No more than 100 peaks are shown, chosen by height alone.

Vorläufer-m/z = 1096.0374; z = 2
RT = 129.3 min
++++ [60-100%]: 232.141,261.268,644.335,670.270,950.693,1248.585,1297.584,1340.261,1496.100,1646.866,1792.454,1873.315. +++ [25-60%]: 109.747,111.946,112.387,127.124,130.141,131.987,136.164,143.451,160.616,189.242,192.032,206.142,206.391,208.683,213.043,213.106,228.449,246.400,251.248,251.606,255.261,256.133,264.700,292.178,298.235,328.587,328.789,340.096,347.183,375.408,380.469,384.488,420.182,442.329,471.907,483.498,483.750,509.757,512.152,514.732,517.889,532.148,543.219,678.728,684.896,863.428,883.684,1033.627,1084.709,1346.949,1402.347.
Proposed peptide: [TMT6plex]-DLDGSSSGSVNAIDLSPDGR [0.60]
Observed mass: 2190.060 Da
Marked peaks: y(2) (232.141), y(6) (644.335), b(11) (1248.585), reporter ion (127.124), reporter ion (130.141)

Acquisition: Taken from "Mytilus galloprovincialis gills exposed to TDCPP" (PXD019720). Taxon: Mytilus galloprovincialis. Sample details: run type: fraction series; material: gills; mixed conditions: control, solvent control (acetone) and TDCPP 10 µg/L at 7 and 28 days; extract: high pH reversed-phase peptide fraction; fraction: fraction 2. Digestion of the proteins employed trypsin. The data come from LTQ Orbitrap Elite.